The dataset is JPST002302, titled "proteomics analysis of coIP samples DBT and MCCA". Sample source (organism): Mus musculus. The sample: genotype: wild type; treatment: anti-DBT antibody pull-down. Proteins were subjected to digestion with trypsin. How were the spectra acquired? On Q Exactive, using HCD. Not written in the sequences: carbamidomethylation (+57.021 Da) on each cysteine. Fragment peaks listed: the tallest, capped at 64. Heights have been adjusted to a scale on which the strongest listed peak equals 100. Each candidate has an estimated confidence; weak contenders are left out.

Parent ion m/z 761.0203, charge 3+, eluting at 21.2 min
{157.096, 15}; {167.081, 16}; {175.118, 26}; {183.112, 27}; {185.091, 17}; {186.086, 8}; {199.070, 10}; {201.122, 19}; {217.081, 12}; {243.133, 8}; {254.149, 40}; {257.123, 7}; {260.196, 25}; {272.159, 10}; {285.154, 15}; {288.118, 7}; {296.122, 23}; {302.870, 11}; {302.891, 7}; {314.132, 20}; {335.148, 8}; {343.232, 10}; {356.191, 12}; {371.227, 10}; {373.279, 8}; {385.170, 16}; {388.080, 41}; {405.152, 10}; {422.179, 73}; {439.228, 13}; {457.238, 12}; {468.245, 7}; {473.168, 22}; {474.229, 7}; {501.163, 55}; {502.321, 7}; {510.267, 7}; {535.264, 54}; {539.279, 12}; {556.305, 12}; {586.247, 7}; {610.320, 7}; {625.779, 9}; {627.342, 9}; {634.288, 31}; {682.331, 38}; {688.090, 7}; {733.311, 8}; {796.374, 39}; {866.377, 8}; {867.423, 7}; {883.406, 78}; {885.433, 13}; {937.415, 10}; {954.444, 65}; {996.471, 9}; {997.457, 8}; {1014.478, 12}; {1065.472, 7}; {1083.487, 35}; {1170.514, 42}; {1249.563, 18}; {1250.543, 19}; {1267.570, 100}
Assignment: VTAVNAAGNSEPSEASNFISCR
Probability correct: 0.99
Runners-up: none
Modifications: only the fixed ones | Formula: C93H149N29O36S | Precursor mass error: -2.2 ppm | Explained intensity: 82% | Cleavages seen: 17 of 21 | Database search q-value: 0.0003 | Protein: Titin (Ttn, A2ASS6) | Location: 31104-31125 | Taxon: Mus musculus | Precursor neutral mass: 2280.039 Da | Order not fixed by the main ion series: V1-T2, N5-A6, G8-S10
What each peak is: internal-PS-CO (157.10), internal-PS-H2O (167.08), y1 (175.12), b2-H2O (183.11), internal-PS (185.09), internal-NA (186.09), internal-SE-H2O (199.07), b2 (201.12), internal-SE (217.08), b3-H2O (254.15), internal-NAA (257.12), b3 (272.16), internal-AVN (285.15), internal-SEA (288.12), internal-SEP-H2O (296.12), internal-SEP (314.13), y2 (335.15), a4 (343.23), internal-AVNA (356.19), b4 (371.23), internal-PSEA (385.17), y3-NH3 (405.15), y3 (422.18), b5-NH3 (468.25), y4 (535.26), b6-NH3 (539.28), b6 (556.31), internal-PSEASN (586.25), b7-NH3 (610.32), y11-NH3^2+ (625.78), b7 (627.34), y11^2+ (634.29), y5 (682.33), y13-H2O^2+ (733.31), y6 (796.37), y7-NH3 (866.38), b10-H2O (867.42), y7 (883.41), b10 (885.43), y8-NH3 (937.42), y8 (954.44), b11-H2O (996.47), b11-NH3 (997.46), b11 (1014.48), y9-H2O (1065.47), y9 (1083.49), y10 (1170.51), y11-H2O (1249.56), y11-NH3 (1250.54), y11 (1267.57)